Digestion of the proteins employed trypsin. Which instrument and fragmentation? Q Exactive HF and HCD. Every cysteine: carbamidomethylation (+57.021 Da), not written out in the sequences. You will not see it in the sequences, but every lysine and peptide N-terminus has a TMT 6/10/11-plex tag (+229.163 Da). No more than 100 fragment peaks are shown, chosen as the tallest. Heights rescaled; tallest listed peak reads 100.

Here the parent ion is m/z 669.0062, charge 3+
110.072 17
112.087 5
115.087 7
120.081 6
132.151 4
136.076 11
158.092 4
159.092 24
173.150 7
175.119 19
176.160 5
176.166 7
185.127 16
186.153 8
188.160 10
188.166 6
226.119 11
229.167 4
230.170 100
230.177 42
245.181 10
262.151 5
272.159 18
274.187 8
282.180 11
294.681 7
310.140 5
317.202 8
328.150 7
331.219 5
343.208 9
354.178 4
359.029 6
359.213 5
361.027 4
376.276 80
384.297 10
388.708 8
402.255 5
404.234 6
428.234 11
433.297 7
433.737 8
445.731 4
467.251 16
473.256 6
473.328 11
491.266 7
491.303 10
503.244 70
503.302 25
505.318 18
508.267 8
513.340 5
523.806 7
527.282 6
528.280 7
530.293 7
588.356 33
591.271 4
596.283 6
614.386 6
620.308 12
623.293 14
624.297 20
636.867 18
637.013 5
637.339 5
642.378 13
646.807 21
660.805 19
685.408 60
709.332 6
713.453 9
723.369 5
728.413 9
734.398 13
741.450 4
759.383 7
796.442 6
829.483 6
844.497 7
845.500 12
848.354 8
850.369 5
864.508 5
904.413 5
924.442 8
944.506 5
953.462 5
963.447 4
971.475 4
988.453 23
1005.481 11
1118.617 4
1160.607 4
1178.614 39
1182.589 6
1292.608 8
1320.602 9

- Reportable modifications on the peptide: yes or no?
  Negative.

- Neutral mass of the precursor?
  With 1.00728 as the proton mass, (m/z − 1.00728) × 3 = 2003.997 Da.

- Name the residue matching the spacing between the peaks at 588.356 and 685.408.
  The separation is 97.052, consistent with proline (P) at residue mass 97.053.

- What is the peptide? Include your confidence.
  SSSERNDWEPPDK (confident, 99%)

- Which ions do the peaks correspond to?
  whole tag at 230.170, y1 at 376.276, b7^2 at 503.244, y4 at 685.408, y3 at 588.356, W immonium at 159.092, b7-NH3 at 988.453, b9^2 at 660.805, b4 at 620.308, b7 at 1005.481, y2 at 491.303, b9 at 1320.602, y4^2 at 343.208, b5^2 at 388.708, a9 at 1292.608, b1 at 317.202, y3^2 at 294.681, b5-NH3 at 759.383, b3 at 491.266, b8^2 at 596.283, b3-H2O at 473.256, y5-H2O at 796.442, b10^2 at 709.332, b2 at 404.234, R-NH3 immonium at 112.087, int(PPD) at 310.140, b6^2 at 445.731

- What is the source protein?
  Sorbin and SH3 domain-containing protein 1 (SORBS1, Q9BX66), residues 509 to 521.

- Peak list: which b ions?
  b1, b2, b3, b4, b5, b6, b7, b8, b9 and b10.

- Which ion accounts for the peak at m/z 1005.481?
  m/z 1005.481 = b7; the first 7 residues (SSSERND), charge 1+.